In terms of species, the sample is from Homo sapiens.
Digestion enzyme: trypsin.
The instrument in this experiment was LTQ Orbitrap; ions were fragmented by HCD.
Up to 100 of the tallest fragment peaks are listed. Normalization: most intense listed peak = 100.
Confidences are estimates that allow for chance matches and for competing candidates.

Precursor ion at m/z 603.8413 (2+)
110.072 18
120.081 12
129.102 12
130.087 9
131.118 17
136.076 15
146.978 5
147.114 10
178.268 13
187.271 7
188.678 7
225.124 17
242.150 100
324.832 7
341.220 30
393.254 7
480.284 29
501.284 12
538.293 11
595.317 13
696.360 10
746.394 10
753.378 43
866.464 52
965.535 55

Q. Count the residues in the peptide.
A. Its length is 11 residues.

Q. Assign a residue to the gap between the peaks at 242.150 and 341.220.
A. Peak-to-peak difference 99.070; matches valine (V), residue mass 99.068.

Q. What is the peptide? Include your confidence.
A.
- LQVLGTN(+0.98)SFVK [almost certain, 99%]

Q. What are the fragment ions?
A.
120.081,F immonium
129.102,y1-H2O
130.087,y1-NH3
147.114,y1
225.124,b2-NH3
242.150,b2
341.220,b3
393.254,y3
480.284,y4
538.293,y10-H2O++
595.317,y5
696.360,y6
753.378,y7
866.464,y8
965.535,y9

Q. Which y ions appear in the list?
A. y1, y3, y4, y5, y6, y7, y8 and y9.

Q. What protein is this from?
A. Protein EFR3 homolog A (EFR3A, Q14156), residues 115 to 125.

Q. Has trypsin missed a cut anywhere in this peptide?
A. No missed sites.

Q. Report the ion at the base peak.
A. Ion b2 is the peak at m/z 242.150: the first 2 residues (LQ), charge 1+.